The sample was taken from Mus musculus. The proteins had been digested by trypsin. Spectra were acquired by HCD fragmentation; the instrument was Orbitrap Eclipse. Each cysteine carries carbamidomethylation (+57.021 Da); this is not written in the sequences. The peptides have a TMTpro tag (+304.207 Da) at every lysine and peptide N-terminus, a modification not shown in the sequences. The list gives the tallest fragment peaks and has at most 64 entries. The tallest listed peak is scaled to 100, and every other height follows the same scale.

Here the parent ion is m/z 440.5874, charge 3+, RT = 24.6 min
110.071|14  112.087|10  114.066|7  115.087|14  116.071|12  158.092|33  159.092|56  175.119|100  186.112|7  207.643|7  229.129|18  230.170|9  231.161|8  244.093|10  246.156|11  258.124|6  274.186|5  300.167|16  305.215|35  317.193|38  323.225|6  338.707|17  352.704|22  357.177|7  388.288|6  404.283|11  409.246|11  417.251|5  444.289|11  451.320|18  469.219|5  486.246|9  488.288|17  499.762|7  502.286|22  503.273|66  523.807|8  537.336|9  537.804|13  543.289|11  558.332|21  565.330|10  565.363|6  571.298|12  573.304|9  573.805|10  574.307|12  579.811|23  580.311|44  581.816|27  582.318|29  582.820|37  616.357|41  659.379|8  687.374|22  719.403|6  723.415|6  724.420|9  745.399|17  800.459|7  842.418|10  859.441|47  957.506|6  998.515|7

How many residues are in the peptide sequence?
Residue count: 8.

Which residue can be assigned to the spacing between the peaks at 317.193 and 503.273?
The observed gap, 186.080, agrees with the residue mass of tryptophan (W), 186.079.

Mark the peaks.
175.119 = y1 +R; 246.156 = y2 +A; 317.193 = y3 +A; 503.273 = y4 +W; 616.357 = y5 +L; 745.399 = y6 +E; 859.441 = y7 +N; 231.161 = b1(2+) +R; 352.704 = b3(2+) +NE; 409.246 = b4(2+) +L; 502.286 = b5(2+) +W; 537.804 = b6(2+) +A; 158.092 = y1-NH3; 229.129 = y2-NH3; 300.167 = y3-NH3; 486.246 = y4-NH3; 842.418 = y7-NH3; 558.332 = b2-NH3; 687.374 = b3-NH3; 800.459 = b4-NH3; 244.093 = internal NE; 258.124 = internal WA; 357.177 = internal NEL; 112.087 = imm(R-NH3); 159.092 = imm(W); 305.215 = cleaved tag

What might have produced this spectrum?
RNELWAAR
ID confidence: 99%

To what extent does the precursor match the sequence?
We calculate m/z 440.5883, so the error is -2.0 ppm.

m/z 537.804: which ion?
m/z 537.804, ion b6(2+), the first 6 residues (RNELWA), charge 2+.

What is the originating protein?
Probable D-lactate dehydrogenase, mitochondrial (Ldhd, Q7TNG8), residues 340 to 347.